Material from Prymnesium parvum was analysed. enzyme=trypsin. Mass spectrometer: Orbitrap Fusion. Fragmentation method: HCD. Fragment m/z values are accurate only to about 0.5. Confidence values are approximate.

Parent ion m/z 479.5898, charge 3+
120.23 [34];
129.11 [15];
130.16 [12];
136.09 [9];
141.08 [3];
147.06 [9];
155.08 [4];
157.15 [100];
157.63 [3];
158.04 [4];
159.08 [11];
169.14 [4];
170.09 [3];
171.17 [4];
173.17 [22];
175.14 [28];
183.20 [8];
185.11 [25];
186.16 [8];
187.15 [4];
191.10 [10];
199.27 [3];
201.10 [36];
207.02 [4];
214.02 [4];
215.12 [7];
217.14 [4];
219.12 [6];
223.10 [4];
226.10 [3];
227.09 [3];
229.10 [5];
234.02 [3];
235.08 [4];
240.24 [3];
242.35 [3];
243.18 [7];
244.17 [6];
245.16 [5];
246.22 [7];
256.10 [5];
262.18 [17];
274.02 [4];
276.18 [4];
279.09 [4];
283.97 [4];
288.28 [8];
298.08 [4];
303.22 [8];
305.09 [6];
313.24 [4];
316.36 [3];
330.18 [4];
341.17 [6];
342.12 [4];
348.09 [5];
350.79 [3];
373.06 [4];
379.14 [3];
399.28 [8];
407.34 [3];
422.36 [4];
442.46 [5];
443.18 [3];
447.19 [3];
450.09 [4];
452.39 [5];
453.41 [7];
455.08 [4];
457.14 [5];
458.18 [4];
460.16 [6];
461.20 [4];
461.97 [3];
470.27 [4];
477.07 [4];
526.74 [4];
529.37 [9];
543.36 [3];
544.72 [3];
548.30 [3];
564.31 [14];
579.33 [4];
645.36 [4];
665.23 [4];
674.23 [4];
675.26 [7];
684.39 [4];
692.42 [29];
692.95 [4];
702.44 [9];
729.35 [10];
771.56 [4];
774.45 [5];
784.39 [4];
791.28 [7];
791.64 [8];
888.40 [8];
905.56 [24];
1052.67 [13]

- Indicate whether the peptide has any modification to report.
  The answer is no.

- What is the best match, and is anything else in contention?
  AIEAFNVQNFKR (0.99)

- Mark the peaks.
  120.23 immonium F, 157.15 a2 or y1-H2O, 175.14 y1, 185.11 b2, 303.22 y2, 564.31 y4, 692.42 y5, 905.56 y7, 1052.67 y8

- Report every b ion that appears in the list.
  b2.